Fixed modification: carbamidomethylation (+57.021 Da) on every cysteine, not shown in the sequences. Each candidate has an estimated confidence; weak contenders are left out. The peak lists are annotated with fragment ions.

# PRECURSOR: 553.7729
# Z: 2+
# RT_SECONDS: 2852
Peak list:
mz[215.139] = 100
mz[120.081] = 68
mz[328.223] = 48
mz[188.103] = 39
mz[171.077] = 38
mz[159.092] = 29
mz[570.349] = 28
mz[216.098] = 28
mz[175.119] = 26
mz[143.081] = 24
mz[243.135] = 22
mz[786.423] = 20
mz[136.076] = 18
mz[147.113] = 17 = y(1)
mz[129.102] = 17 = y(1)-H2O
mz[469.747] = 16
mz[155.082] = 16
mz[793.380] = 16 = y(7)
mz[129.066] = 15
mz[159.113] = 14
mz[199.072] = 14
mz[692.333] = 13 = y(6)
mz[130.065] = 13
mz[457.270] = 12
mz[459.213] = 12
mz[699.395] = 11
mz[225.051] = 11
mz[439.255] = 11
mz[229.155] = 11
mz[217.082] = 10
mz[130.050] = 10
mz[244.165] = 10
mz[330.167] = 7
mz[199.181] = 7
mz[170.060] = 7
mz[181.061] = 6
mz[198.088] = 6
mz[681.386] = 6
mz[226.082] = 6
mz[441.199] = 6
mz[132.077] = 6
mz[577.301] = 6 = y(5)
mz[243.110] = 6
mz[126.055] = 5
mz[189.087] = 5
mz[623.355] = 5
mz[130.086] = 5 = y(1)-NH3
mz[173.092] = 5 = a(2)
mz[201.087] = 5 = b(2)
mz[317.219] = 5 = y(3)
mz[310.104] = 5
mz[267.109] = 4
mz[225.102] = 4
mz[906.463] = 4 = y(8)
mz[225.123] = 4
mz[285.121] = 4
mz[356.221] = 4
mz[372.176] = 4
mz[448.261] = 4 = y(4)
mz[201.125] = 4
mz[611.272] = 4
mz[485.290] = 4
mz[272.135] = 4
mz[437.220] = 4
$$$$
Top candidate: EALTDEMGLK (prob. 90%)
PTMs: none
Formula: C46H79N11O18S
Calculated mass: 1105.5325 Da
Share of listed intensity explained: 11%
From protein: ADP-ribosylation factor-like protein 8b (ARL8B, Q93Y31)
Position in protein: 140-149
Protein's organism: Arabidopsis thaliana

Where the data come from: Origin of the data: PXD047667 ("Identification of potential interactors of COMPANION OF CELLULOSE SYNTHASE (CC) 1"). This sample is of Arabidopsis thaliana origin. The proteins underwent trypsin digestion. The spectra come from Q Exactive HF, and fragmentation was by HCD.